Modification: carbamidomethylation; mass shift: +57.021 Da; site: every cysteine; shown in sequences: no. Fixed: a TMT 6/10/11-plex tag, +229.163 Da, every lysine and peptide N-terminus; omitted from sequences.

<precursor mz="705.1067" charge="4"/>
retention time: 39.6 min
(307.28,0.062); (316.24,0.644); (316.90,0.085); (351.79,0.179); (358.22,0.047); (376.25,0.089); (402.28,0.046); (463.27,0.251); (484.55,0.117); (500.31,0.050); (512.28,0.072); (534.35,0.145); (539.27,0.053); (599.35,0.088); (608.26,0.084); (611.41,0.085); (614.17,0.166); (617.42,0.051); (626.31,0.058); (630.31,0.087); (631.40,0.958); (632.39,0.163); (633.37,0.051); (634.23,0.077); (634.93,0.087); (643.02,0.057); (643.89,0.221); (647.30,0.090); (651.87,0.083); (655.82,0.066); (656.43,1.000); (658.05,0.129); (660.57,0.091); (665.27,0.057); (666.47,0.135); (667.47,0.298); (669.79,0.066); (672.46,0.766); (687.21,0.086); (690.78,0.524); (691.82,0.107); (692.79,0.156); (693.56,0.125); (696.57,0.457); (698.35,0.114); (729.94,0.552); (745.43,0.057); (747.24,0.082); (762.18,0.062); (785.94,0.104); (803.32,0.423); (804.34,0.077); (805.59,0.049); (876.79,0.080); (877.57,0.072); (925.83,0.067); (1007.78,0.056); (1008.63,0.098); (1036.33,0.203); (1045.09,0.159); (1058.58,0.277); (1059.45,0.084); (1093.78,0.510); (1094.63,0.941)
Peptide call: QPGYQPPNPHPGPSS[Phospho]PPAAPASK (medium, 75%); else QPGYQPPNPHPGPS[Phospho]SPPAAPASK (very low, 20%)
Protein: Ribonuclease P protein subunit p25 (RPP25, Q9BUL9) | Measured neutral mass: 2816.398 Da
Matched peaks (first sequence):
376.25,y1
463.27,y2
534.35,y3
631.40,y4
316.24,y4^2+
351.79,y5^2+
672.46,y18^3+
512.28,b3
803.32,b5
1058.58,b18^2+
1045.09,b19-H3PO4^2+
1093.78,b20-H3PO4^2+ or b19^2+
632.39,y4 isotope
804.34,b5 isotope

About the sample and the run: Biological source: Homo sapiens. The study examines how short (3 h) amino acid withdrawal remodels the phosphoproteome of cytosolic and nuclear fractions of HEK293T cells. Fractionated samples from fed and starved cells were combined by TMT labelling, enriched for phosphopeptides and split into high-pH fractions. Sample details: strain: HEK293T; material: cells; extract: phosphopeptide enrichment (Fe-NTA); fraction: 5. Digested with trypsin. Acquired on Orbitrap Fusion Lumos with CID. MS2 resolution: low (0.5 m/z tolerance).